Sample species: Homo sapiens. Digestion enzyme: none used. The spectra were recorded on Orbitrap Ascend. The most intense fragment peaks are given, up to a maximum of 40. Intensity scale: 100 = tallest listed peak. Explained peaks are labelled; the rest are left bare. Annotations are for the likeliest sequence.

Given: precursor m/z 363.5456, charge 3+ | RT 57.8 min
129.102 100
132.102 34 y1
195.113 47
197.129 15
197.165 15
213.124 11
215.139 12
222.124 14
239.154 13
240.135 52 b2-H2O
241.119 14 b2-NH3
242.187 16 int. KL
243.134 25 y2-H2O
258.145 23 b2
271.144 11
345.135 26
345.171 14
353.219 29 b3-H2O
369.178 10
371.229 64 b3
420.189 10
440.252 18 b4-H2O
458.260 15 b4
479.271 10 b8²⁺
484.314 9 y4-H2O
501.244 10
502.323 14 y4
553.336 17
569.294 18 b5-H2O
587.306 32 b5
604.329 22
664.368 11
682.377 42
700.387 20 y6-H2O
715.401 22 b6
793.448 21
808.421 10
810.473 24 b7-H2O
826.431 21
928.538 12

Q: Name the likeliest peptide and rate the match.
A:
1. KELSEKLEL (0.99)